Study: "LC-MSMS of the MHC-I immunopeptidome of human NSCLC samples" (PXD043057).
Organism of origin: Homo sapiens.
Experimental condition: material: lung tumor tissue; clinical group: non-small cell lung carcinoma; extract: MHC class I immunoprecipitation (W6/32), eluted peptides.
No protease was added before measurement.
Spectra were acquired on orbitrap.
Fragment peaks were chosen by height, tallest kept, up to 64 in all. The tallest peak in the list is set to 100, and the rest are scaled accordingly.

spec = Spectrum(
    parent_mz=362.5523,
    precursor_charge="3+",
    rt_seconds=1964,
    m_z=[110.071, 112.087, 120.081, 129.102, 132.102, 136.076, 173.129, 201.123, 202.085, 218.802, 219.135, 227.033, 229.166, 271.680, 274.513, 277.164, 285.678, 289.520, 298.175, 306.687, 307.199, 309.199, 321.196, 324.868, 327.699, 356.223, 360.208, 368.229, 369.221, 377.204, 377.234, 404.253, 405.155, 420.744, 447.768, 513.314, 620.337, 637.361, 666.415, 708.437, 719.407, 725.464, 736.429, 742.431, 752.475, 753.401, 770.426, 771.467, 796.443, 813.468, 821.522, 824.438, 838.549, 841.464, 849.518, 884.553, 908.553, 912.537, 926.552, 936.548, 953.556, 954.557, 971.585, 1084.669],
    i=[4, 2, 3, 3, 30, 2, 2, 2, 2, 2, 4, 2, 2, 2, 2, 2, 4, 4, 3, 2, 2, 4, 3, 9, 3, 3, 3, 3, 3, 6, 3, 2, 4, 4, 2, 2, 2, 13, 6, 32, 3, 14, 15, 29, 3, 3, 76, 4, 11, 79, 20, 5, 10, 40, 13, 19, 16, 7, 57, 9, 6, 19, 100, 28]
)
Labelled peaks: 112.087 immonium R-NH3 | 132.102 y1 | 277.164 b4-NH3++ | 285.678 b4++ | 321.196 b5++ | 377.204 b6-NH3++ | 742.431 a6 | 753.401 b6-NH3 | 770.426 b6 | 813.468 a7 | 824.438 b7-NH3 | 841.464 b7 | 926.552 a8 | 954.557 b8
Possible identities:
- KRREAEALL (confident, 99%)
Chemical formula: C46H84N16O14; Calculated monoisotopic mass: 1084.6353 Da; Mass error: -0.2 ppm; Explained intensity: 46%; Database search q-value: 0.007; Protein: Cytoplasmic dynein 1 intermediate chain 2 (DYNC1I2, Q13409); Residues: 56-64; Taxon: Homo sapiens; Neutral mass: 1084.635 Da; Order not fixed by the main ion series: K1-E4